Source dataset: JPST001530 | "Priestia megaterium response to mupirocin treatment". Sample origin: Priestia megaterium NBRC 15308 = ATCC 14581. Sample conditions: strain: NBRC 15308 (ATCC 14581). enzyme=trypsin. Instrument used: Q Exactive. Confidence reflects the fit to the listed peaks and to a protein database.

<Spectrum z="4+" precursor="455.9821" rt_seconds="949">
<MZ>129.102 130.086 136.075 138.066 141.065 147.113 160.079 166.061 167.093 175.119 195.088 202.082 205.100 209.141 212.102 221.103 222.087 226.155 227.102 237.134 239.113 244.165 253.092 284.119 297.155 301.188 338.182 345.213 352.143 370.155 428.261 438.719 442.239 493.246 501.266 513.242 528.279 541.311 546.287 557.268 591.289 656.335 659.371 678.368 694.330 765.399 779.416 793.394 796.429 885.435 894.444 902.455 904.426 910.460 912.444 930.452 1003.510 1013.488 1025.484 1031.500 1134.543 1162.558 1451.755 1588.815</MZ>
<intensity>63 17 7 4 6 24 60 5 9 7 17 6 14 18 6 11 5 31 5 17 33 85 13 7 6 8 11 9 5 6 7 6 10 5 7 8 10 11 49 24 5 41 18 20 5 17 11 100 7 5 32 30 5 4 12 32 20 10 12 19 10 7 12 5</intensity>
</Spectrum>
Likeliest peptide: MTHVLRGDDHISNTPK (confidence 99%)
Calculated monoisotopic mass: 1819.8999 Da; Precursor mass error: -0.3 ppm; Matched intensity: 37%; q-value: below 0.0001; Species: Priestia megaterium; Precursor neutral mass: 1819.899 Da
Assignments: y1-H2O 129.10; y1-NH3 130.09; y1 147.11; a2 205.10; y2-H2O 226.16; y2 244.17; int. THV 338.18; y3 345.21; b3-H2O 352.14; b3 370.16; int. LRGD 442.24; b9(2+) 513.24; y5-H2O 528.28; y5 546.29; y6 659.37; y7 796.43; b8 910.46; b9 1025.48; y13 1451.76; y14 1588.82